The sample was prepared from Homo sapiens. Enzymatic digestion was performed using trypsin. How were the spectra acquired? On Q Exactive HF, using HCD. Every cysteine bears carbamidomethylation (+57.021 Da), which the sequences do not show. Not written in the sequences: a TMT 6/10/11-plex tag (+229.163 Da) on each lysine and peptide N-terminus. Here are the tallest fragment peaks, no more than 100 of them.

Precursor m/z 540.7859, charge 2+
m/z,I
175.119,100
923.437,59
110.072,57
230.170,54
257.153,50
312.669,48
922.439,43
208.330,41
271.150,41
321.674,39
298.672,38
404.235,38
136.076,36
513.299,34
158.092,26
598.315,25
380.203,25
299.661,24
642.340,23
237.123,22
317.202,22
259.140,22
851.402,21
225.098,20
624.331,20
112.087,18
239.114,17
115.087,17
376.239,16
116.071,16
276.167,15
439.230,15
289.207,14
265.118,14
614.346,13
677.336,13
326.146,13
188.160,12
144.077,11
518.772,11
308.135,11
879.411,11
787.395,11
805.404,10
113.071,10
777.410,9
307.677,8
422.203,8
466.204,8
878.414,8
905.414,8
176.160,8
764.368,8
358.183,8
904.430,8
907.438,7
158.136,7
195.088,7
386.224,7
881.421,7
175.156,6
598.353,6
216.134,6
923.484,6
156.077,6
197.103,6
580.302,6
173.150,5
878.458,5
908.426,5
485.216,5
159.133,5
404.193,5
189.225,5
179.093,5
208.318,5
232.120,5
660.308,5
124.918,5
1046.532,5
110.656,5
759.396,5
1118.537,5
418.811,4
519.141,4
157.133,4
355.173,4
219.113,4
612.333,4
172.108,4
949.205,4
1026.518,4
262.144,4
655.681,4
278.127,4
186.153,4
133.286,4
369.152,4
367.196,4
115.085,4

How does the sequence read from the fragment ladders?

Neutral precursor mass: 1079.557 Da, from m/z 540.7859 at charge 2+.

y series, read from the C-terminus, beginning at water plus a proton (19.018):
y1 175.119: +156.101 = R
y2 276.167: +101.048 = T
y3 439.230: +163.063 = Y
y5 677.336: +238.106 = a gap that fits H + T (order open)
y6 764.368: +87.032 = S
From the last y ion to the whole peptide (MH+): 316.20 = S with the terminal +229.16

The b-ion series, read from the N-terminus, with a start of 1.007 (one proton):
b1 317.202: +316.195 = S with the terminal +229.16
b2 404.235: +87.033 = S
b4 642.340: +238.105 = a gap that fits H + T (order open)
b5 805.404: +163.064 = Y
Taking water and the last b ion from MH+ leaves 257.15 = a gap that fits R + T (order open)

The steps fix SS[gap 238.105]YTR, where a mass stands for residues that they leave open.

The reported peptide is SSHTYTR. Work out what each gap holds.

The gap of 238.105 is HT, calculated 238.107.
The whole peptide comes to 1079.556 Da, against 1079.557 measured.

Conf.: 95%
Interpreted peaks:
mz,ion
175.12,y1
276.17,y2
439.23,y3
677.34,y5
764.37,y6
317.20,b1
404.24,b2
642.34,b4
321.67,b4^2
805.40,b5
158.09,y1-17
259.14,y2-17
422.20,y3-17
660.31,y5-17
386.22,b2-18
624.33,b4-18
312.67,b4-18^2
787.40,b5-18
289.21,a1
376.24,a2
513.30,a3
614.35,a4
777.41,a5
308.14,SHT-18 internal
326.15,SHT internal
110.07,imm(H)
112.09,imm(R-17)
136.08,imm(Y)
230.17,intact tag